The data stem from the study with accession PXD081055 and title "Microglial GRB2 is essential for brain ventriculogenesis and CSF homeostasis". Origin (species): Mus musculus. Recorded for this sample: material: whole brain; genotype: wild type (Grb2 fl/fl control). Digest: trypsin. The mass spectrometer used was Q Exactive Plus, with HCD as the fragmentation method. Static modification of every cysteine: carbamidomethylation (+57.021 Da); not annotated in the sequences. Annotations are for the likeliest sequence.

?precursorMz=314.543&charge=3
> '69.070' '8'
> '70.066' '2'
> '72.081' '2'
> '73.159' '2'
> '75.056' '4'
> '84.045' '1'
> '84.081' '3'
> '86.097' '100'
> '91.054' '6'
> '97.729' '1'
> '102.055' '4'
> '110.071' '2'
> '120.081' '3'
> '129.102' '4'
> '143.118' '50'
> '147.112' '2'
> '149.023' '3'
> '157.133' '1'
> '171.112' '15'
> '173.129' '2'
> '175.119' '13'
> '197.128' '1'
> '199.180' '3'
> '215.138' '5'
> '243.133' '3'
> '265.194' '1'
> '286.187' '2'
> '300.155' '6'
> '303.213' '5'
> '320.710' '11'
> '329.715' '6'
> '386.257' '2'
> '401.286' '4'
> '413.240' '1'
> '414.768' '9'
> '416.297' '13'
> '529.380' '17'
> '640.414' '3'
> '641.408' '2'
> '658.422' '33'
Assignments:
y1+ +R	175.119
y2+ +K	303.213
y3+ +I	416.297
y4+ +I	529.380
y4++	265.194
y5+ +E	658.422
y5++	329.715
y6++ +I	386.257
y7++ +G	414.768
b2+ +IG	171.112
b4+ +IE	413.240
y2-NH3+	286.187
y5-H2O+	640.414
y5-H2O++	320.710
a2+	143.118
internal IE-CO	215.138
internal IE	243.133
internal GIE	300.155
imm(E-H2O)	84.045
imm(K-NH3)	84.081
imm(L/I)	86.097
imm(E)	102.055
Top hit: IGIEIIKR
Match confidence: 0.99
Also possible: none in contention
Theoretical neutral mass: 940.6070 Da
Matched intensity: 85%
Bond coverage: 7 of 7
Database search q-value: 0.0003
Protein's organism: Mus musculus
Measured neutral mass: 940.607 Da
Order not fixed by the main ion series: none